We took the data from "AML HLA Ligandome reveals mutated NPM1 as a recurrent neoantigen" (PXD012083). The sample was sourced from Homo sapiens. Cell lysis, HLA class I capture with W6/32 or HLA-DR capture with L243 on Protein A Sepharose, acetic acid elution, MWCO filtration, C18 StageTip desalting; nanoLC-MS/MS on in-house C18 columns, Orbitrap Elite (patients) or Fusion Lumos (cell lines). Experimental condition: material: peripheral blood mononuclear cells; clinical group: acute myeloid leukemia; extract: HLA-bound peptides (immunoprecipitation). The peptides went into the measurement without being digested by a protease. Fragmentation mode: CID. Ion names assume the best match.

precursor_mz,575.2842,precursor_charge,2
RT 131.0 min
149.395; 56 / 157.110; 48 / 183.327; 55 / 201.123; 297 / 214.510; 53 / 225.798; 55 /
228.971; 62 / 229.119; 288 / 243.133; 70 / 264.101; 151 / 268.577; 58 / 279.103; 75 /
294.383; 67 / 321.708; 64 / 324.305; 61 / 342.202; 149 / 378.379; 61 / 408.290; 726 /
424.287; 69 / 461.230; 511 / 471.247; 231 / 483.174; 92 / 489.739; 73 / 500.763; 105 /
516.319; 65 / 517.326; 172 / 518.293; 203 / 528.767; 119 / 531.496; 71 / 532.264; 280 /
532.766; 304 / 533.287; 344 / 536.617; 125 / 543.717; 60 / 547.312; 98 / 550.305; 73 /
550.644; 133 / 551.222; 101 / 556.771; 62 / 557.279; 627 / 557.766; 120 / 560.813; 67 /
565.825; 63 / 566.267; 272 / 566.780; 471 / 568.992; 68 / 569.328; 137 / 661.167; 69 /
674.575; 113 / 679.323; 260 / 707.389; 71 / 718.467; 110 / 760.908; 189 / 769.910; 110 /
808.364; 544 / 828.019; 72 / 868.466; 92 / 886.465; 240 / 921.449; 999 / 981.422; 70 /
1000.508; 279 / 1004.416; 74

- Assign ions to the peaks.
  y(2)	264.101
y(4)	551.222
y(5)	679.323
y(6)	808.364
y(7)	921.449
y(7)++	461.230
b(2)	229.119
b(3)	342.202
b(4)	471.247
b(7)	886.465
b(8)	1000.508
b(8)++	500.763
b(7)-H2O	868.466
a(2)	201.123
int LE	243.133

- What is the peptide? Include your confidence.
  DILEKTWNM
Estimated probability: 99%

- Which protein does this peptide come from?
  Threonine synthase-like 1 (THNSL1, Q8IYQ7), residues 89 to 97.

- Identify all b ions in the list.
  b2, b3, b4, b7 and b8.